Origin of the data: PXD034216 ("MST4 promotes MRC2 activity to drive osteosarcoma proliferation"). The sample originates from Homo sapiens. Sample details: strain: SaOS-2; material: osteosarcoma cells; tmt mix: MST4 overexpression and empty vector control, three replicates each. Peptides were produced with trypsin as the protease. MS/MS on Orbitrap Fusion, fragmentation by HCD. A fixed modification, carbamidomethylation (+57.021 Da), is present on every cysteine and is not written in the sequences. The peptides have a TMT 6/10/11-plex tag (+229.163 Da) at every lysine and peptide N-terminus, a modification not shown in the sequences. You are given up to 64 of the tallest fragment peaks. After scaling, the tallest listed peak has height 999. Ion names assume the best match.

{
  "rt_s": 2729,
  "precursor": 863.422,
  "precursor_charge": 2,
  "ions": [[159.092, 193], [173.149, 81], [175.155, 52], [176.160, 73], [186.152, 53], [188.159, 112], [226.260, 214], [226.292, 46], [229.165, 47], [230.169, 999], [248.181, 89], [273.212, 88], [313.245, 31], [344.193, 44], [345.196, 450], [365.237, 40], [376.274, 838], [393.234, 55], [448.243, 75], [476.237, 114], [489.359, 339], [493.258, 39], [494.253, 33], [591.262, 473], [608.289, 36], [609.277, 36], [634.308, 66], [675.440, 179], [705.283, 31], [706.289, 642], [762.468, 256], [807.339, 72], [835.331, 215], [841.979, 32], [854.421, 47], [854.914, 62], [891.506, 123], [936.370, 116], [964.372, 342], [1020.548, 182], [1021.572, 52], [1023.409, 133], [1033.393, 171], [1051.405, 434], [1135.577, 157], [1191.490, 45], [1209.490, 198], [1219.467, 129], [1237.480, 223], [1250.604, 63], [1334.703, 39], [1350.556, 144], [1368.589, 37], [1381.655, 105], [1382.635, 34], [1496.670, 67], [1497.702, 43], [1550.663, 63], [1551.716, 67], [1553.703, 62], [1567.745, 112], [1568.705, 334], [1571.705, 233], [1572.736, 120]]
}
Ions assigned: {"159.09": "Imm-W", "230.17": "tag ion", "345.20": "b1+", "376.27": "y1+", "448.24": "a2+", "476.24": "b2+", "489.36": "y2+", "591.26": "b3+", "675.44": "y3+", "706.29": "b4+", "762.47": "y4+", "807.34": "a5+", "835.33": "b5+", "854.42": "precursor-H2O++", "854.91": "precursor-NH3++", "891.51": "y5+", "964.37": "b6+", "1020.55": "y6+", "1023.41": "a7+", "1033.39": "b7-H2O+", "1051.41": "b7+", "1135.58": "y7+", "1209.49": "a8+", "1219.47": "b8-H2O+", "1237.48": "b8+", "1250.60": "y8+", "1350.56": "b9+", "1381.66": "y9+"}
Ranking:
- DMDDEESWIK (99%)
Mods: only the fixed ones; Formula: C69[13C]8H118N14[15N]2O26S; Theoretical neutral mass: 1724.8333 Da; Intensity explained: 73%; Bonds covered: 9 of 9; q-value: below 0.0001; Source protein: Spectrin alpha chain, non-erythrocytic 1 (SPTAN1, Q13813); Protein positions: 1772-1781; Species: Homo sapiens; Residues the ladder does not order: none